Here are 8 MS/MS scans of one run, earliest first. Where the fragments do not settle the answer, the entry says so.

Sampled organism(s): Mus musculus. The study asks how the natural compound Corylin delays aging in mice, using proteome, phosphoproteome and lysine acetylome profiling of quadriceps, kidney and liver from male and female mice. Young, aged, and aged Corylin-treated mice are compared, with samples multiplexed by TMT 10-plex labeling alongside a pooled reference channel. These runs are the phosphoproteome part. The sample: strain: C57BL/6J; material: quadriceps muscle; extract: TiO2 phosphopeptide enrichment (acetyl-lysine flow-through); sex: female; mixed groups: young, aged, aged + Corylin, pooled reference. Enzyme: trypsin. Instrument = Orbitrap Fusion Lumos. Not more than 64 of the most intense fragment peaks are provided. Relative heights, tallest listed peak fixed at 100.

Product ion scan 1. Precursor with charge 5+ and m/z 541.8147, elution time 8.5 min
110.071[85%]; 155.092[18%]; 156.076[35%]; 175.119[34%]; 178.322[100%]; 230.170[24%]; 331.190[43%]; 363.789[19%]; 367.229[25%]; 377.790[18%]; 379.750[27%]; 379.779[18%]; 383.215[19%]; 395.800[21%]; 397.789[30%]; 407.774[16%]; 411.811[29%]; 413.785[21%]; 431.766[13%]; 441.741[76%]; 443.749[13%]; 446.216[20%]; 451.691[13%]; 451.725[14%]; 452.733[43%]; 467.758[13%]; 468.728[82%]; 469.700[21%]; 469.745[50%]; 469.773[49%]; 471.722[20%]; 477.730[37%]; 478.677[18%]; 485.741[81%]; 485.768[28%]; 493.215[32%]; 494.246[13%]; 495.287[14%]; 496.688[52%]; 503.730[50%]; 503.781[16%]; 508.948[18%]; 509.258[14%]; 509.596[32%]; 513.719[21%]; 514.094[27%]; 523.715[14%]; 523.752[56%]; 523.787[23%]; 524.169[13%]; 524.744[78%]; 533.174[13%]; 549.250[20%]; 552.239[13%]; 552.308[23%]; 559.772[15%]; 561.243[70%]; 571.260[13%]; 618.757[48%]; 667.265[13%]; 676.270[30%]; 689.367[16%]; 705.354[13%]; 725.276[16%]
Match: [TMT6plex]-HQGHSDDDDDDGVST[Phospho]EHGHQAH
Probability correct: 0.50
Not ruled out: [TMT6plex]-HQGHSDDDDDDGVS[Phospho]TEHGHQAH, 0.45
The fragments leave the site open.
Protein match: Histidine-rich calcium-binding protein (Hrc, Q9WVE4)
Residues: 215-236
Assignments for the first candidate:
mz,ion
156.076,y1 +H
549.250,y5
367.229,b1 +[TMT6plex]-H
495.287,b2 +Q
552.308,b3 +G
689.367,b4 +H
446.216,b6^2 +SD
503.730,b7^2 +D
561.243,b8^2 +D
618.757,b9^2 +D
676.270,b10^2 +D
493.215,y9-H3PO4^2
571.260,y11-H3PO4^2
552.239,b8-H2O^2
667.265,b10-H2O^2
725.276,b11-NH3^2
110.071,H immonium
230.170,cleaved tag

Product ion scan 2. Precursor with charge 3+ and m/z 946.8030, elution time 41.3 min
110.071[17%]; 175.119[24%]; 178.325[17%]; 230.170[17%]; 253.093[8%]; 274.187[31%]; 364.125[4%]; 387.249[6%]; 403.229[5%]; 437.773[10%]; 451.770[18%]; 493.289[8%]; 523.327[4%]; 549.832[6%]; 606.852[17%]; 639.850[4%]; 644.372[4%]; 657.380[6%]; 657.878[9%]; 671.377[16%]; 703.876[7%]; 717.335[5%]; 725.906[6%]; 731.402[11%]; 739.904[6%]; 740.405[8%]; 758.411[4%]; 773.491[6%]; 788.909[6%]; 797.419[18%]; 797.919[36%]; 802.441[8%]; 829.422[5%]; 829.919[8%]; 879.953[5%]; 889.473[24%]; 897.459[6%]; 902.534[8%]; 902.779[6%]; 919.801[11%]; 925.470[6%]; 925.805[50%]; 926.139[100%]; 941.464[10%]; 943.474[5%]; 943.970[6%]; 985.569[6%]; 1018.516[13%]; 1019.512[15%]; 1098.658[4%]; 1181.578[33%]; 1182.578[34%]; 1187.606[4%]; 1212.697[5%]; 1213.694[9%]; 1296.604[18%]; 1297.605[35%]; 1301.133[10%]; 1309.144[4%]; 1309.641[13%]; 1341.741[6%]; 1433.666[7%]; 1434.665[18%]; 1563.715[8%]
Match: [TMT6plex]-GK[TMT6plex]EEM[Oxidation]LNQ[Deamidated]HDYESASLQEVR
Probability correct: 0.45
Not ruled out: [TMT6plex]-GK[TMT6plex]EEM[Oxidation]LN[Deamidated]QHDYESASLQEVR, 0.35; [TMT6plex]-GK[TMT6plex]EEM[Oxidation]LNQHDYESASLQEVR isolated at M+1, 0.15
Protein match: Alpha-actinin-3 (Actn3, O88990)
Residues: 425-444
Assignments for the first candidate:
mz,ion
175.119,y1 +R
274.187,y2 +V
403.229,y3 +E
644.372,y5 +LQ
731.402,y6 +S
802.441,y7 +A
889.473,y8 +S
1018.516,y9 +E
1181.578,y10 +Y
1296.604,y11 +D
1433.666,y12 +H
717.335,y12^2
773.491,b3 +[TMT6plex]-GK[TMT6plex]E
387.249,b3^2
902.534,b4 +E
451.770,b4^2
829.422,b10^2
985.569,b5-CH4SO
1098.658,b6-CH4SO
1212.697,b7-CH4SO
1341.741,b8-CH4SO
925.470,parent-CH4SO^3
110.071,H immonium
230.170,cleaved tag
829.919,b10^2 iso1
1019.512,y9 iso1
1182.578,y10 iso1

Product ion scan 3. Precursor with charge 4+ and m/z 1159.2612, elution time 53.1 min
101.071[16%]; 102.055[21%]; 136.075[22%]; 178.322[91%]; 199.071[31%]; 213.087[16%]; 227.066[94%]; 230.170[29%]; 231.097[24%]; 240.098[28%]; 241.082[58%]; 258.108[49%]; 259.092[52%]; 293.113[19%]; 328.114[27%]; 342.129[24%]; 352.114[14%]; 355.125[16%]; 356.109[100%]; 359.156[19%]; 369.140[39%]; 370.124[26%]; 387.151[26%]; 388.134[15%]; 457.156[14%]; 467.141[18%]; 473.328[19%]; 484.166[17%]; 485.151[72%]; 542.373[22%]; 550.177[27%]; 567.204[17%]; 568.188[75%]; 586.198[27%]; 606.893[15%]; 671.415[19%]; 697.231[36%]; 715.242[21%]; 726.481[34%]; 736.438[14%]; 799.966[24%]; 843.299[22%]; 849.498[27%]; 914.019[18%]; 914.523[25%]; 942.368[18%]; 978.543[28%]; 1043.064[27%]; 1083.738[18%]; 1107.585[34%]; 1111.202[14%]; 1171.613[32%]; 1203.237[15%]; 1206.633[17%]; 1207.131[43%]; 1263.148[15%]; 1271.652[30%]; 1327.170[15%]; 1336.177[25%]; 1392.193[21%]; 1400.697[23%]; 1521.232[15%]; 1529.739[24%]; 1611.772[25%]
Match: [TMT6plex]-MS[Phospho]DEET[Phospho]EQVEEEAQEEEVQEEAPEPEEK[TMT6plex]PRPK[TMT6plex] isolated at M+2
Probability correct: 0.30
Not ruled out: [TMT6plex]-MS[Phospho]DEET[Phospho]EQVEEEAQ[Deamidated]EEEVQEEAPEPEEK[TMT6plex]PRPK[TMT6plex] isolated at M+1, 0.10; [TMT6plex]-MS[Phospho]DEET[Phospho]EQVEEEAQEEEVQ[Deamidated]EEAPEPEEK[TMT6plex]PRPK[TMT6plex] isolated at M+1, 0.10; [TMT6plex]-MS[Phospho]DEET[Phospho]EQ[Deamidated]VEEEAQEEEVQEEAPEPEEK[TMT6plex]PRPK[TMT6plex] isolated at M+1, 0.10
Deamidation and a 13C precursor both add about 1 Da.
Assignments for the first candidate:
mz,ion
473.328,y2 +PK[TMT6plex]
726.481,y4 +PR
1083.738,y5 +K[TMT6plex]
542.373,y5^2
606.893,y6^2 +E
671.415,y7^2 +E
101.071,Q immonium
102.055,E immonium
230.170,cleaved tag

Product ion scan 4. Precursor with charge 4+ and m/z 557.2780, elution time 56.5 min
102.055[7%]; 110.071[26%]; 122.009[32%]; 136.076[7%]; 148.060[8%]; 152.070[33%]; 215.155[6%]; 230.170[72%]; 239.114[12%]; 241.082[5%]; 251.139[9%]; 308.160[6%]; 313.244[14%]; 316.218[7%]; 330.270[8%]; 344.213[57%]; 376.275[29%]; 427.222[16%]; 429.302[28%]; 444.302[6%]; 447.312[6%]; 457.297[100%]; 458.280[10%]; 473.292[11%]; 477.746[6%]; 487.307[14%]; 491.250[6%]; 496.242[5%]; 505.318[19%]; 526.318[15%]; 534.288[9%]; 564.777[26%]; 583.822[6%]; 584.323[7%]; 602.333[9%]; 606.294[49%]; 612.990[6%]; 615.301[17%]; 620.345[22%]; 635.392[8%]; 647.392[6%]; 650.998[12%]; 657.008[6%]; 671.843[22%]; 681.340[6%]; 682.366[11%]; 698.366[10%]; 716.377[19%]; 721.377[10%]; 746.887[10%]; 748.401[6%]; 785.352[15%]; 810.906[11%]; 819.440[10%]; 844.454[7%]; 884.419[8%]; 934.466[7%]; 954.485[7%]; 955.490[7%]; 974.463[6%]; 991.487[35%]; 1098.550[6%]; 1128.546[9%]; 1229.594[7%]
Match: none found

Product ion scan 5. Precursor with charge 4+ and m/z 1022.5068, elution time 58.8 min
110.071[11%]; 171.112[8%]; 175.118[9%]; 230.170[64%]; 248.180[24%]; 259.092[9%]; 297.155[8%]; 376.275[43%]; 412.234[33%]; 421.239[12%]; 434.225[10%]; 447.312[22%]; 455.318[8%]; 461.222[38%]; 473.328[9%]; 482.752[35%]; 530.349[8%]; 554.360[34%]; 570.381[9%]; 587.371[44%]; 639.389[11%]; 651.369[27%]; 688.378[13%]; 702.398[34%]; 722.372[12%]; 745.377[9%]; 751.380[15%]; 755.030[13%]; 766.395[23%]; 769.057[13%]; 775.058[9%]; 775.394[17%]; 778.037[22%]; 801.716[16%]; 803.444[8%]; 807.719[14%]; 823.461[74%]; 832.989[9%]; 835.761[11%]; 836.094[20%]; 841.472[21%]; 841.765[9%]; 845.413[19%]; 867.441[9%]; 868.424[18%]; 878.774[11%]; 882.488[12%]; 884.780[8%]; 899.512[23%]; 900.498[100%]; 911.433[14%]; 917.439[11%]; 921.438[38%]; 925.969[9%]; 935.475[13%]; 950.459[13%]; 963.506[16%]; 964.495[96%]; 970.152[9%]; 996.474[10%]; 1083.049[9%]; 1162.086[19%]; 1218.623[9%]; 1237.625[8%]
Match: [TMT6plex]-RVS[Phospho]GPDPK[TMT6plex]PGSNC[Methylthio]SPAQSALSEVSSVPTN[Deamidated]GM[Oxidation]AK[TMT6plex] isolated at M+1
Probability correct: 0.90
Protein match: Ubiquitin-like modifier-activating enzyme 1 (Uba1, Q02053)
Residues: 11-43
Assignments:
mz,ion
376.275,y1 +K[TMT6plex]
447.312,y2 +A
651.369,y4 +GM[Oxidation]
766.395,y5 +N[Deamidated]
867.441,y6 +T
434.225,y6^2
964.495,y7 +P
482.752,y7^2
1237.625,y10 +SSV
921.438,b6
461.222,b6^2
688.378,b8^2 +PK[TMT6plex]
755.030,b17^3
807.719,b19^3 +SA
845.413,b20^3 +L
917.439,b22^3 +SE
950.459,b23^3 +V
530.349,y3-CH4SO
587.371,y4-CH4SO
702.398,y5-CH4SO
803.444,y6-CH4SO
900.498,y7-CH4SO
554.360,b3-H3PO4
823.461,b6-H3PO4
412.234,b6-H3PO4^2
639.389,b8-H3PO4^2
1083.049,b17-H3PO4^2
1162.086,b19-H3PO4^2
1218.623,b20-H3PO4^2
297.155,int. PAQ
455.318,int. PK[TMT6plex]
230.170,cleaved tag

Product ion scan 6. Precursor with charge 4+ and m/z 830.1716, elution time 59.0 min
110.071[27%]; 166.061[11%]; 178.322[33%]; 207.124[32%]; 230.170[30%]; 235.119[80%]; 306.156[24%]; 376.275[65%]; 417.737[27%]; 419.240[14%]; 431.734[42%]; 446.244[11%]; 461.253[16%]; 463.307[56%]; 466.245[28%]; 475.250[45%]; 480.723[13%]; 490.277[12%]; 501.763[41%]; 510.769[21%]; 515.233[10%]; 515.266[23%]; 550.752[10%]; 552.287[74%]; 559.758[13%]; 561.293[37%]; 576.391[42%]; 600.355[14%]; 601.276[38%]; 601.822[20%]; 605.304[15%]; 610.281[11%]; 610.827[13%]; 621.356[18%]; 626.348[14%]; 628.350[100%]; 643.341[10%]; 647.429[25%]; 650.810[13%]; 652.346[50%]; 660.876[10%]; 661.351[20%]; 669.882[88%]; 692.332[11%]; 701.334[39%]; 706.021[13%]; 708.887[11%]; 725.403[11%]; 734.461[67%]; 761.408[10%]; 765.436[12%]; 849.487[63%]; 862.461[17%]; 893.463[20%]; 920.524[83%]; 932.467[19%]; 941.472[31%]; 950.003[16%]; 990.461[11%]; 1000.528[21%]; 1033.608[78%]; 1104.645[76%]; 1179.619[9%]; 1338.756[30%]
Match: [TMT6plex]-S[Phospho]Q[Deamidated]SLPHSATVTLSGTSDPHALADSALSK[TMT6plex]
Probability correct: 0.90
Precursor mass error: -0.6 ppm
Protein match: TBC1 domain family member 22A (Tbc1d22a, Q8R5A6)
Residues: 164-191
Assignments:
mz,ion
376.275,y1 +K[TMT6plex]
463.307,y2 +S
576.391,y3 +L
647.429,y4 +A
734.461,y5 +S
849.487,y6 +D
920.524,y7 +A
1033.608,y8 +L
1104.645,y9 +A
621.356,y10^2 +H
1338.756,y11 +P
669.882,y11^2
893.463,y16^2
950.003,y17^2 +L
1000.528,y18^2 +T
1179.619,y22^2
480.723,b6^2
559.758,b8^2 +SA
610.281,b9^2 +T
990.461,b17^2
660.876,y11-H2O^2
515.266,b3-H3PO4
628.350,b4-H3PO4
725.403,b5-H3PO4
862.461,b6-H3PO4
431.734,b6-H3PO4^2
475.250,b7-H3PO4^2
515.233,b7-H2O^2
510.769,b8-H3PO4^2
550.752,b8-H2O^2
561.293,b9-H3PO4^2
601.276,b9-H2O^2
610.827,b10-H3PO4^2
650.810,b10-H2O^2
661.351,b11-H3PO4^2
701.334,b11-H2O^2
761.408,b13-H3PO4^2
941.472,b17-H3PO4^2
207.124,int. PH-CO
235.119,int. PH
306.156,int. PHA
419.240,int. PHAL
490.277,int. PHALA
605.304,int. PHALAD
110.071,H immonium
230.170,cleaved tag

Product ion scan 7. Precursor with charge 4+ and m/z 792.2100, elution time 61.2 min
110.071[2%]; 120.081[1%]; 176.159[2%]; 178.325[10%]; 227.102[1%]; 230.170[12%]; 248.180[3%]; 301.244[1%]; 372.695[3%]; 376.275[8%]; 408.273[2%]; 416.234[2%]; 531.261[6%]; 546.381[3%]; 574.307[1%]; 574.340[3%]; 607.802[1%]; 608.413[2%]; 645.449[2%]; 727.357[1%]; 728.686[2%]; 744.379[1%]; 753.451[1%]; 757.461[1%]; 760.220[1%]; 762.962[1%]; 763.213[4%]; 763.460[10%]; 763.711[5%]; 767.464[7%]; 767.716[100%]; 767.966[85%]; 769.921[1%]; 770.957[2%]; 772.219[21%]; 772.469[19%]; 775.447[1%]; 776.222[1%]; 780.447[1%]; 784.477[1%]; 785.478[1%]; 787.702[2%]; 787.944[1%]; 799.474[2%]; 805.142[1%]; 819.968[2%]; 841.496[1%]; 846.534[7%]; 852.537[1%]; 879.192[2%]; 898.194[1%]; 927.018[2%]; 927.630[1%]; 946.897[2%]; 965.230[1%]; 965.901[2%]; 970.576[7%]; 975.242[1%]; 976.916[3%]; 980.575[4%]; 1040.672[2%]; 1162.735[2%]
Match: [TMT6plex]-ADDGRPFPQ[Deamidated]VIK[TMT6plex]S[Phospho]K[TMT6plex]GGVVGIK[TMT6plex]
Probability correct: 0.90
Precursor mass error: -0.8 ppm
Assignments:
mz,ion
376.275,y1 +K[TMT6plex]
546.381,y3 +GI
645.449,y4 +V
608.413,y8^2
879.192,y18^3
416.234,b2 +[TMT6plex]-AD
531.261,b3 +D
744.379,b5 +GR
372.695,b5^2
607.802,b9^2
927.630,y12-H3PO4^2
1040.672,y14-H3PO4^2
1162.735,y16-H3PO4^2
727.357,b5-NH3
927.018,b13-H3PO4^2
767.716,parent-H3PO4^4
787.702,parent-H2O^4
120.081,F immonium
230.170,cleaved tag
767.966,parent-H3PO4^4 iso1

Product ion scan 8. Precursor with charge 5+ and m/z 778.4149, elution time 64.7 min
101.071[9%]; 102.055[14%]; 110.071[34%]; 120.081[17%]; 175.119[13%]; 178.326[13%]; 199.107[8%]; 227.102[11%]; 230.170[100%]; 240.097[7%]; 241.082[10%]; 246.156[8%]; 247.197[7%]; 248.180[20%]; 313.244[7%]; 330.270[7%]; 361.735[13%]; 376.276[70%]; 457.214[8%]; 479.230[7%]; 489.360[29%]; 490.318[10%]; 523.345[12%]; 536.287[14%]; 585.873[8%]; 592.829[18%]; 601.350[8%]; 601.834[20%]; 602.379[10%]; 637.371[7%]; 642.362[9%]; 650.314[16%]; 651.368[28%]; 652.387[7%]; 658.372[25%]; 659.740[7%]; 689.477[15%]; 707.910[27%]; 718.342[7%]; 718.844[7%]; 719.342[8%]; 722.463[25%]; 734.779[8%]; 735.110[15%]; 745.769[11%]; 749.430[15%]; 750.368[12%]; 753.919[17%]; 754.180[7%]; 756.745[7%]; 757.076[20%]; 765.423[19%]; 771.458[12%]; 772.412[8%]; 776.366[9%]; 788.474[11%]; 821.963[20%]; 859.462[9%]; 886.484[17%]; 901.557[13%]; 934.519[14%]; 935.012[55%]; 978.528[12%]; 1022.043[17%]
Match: [TMT6plex]-RRPT[Phospho]PATLVLTSDQSSPEIDEDRIPN[Deamidated]SLLK[TMT6plex]
Probability correct: 0.90
Precursor mass error: -1.7 ppm
Protein match: Protein phosphatase 1 regulatory subunit 1A (Ppp1r1a, Q9ERT9)
Residues: 32-61
Assignments:
mz,ion
376.276,y1 +K[TMT6plex]
489.360,y2 +L
689.477,y4 +SL
901.557,y6 +PN[Deamidated]
585.873,y8^2 +RI
765.423,y11^2 +DED
821.963,y12^2 +I
886.484,y13^2 +E
935.012,y14^2 +P
978.528,y15^2 +S
1022.043,y16^2 +S
601.834,b8^2
651.368,b9^2 +V
707.910,b10^2 +L
859.462,b13^2 +TSD
722.463,b4-H3PO4
361.735,b4-H3PO4^2
536.287,b7-H2O^2
592.829,b8-H2O^2
602.379,b9-H3PO4^2
642.362,b9-H2O^2
749.430,b11-H2O^2
199.107,int. PE-CO
227.102,int. PE
101.071,Q immonium
102.055,E immonium
230.170,cleaved tag